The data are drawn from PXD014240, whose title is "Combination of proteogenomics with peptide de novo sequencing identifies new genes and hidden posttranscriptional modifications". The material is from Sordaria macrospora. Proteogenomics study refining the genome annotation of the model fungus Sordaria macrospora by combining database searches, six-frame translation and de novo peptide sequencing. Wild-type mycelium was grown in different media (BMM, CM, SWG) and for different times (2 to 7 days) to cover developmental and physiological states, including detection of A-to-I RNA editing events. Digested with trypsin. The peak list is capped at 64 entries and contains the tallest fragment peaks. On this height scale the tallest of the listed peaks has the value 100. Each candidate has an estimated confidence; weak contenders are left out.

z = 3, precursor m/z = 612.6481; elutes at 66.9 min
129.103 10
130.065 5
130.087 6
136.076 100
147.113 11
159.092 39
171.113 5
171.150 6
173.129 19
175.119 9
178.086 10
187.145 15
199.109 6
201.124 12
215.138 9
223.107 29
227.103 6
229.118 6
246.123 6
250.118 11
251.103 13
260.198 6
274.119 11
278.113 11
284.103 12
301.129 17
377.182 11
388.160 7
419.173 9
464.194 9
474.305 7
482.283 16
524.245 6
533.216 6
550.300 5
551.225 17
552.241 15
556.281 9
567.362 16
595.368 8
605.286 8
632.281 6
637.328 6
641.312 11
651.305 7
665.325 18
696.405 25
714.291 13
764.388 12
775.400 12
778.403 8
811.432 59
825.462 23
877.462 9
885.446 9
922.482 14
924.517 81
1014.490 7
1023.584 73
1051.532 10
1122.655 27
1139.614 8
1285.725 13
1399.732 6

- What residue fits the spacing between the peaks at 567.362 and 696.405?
  A residue mass of 129.043, that of glutamate (E), matches the observed gap of 129.043.

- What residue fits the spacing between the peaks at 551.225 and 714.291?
  Between the peaks lies a gap of 163.066, matching tyrosine (Y), for which the residue mass is 163.063.

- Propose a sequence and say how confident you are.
  YSWNYVVLDEGHLIK 0.99

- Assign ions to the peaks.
  129.10 → y1-18
130.09 → y1-17
136.08 → imm Y
147.11 → y1
159.09 → imm W
187.15 → y3(2+)
201.12 → int. LD-28
223.11 → a2
229.12 → int. LD
246.12 → int. SW-28
250.12 → int. NY-28
251.10 → b2
260.20 → y2
274.12 → int. SW
278.11 → int. NY
301.13 → int. WN
377.18 → int. NYV
388.16 → int. SWN
419.17 → b3-18
464.19 → int. WNY
533.22 → b4-18
551.23 → b4
567.36 → y5
696.41 → y6
714.29 → b5
811.43 → y7
924.52 → y8
1023.58 → y9
1122.66 → y10
1285.73 → y11

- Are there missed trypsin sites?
  None.

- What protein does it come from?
  TATA-binding protein-associated factor mot1 (SMACR_02000, A0A8S8ZLZ6), residues 1409 to 1423.

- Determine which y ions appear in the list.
  y1, y2, y3, y5, y6, y7, y8, y9, y10 and y11.